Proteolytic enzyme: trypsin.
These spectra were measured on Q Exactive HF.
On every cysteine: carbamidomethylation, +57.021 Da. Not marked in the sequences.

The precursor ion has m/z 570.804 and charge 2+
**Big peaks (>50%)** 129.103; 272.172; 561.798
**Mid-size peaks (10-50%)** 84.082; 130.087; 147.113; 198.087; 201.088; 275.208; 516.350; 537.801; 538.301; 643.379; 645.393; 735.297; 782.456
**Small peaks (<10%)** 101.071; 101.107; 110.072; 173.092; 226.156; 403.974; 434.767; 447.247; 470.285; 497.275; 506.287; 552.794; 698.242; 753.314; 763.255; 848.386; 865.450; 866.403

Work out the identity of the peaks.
[(147.113, "y1"), (275.208, "y2"), (516.350, "y5"), (645.393, "y6"), (782.456, "y7"), (506.287, "y9²⁺"), (753.314, "b7"), (866.403, "b8"), (129.103, "y1-H2O"), (130.087, "y1-NH3"), (447.247, "y8-NH3²⁺"), (497.275, "y9-H2O²⁺"), (848.386, "b8-H2O"), (561.798, "p-H2O²⁺"), (84.082, "imm K-NH3"), (101.071, "imm Q"), (101.107, "imm K"), (110.072, "imm H")]

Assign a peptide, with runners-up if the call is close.
ETQHEGALKK
Assignment confidence: 0.99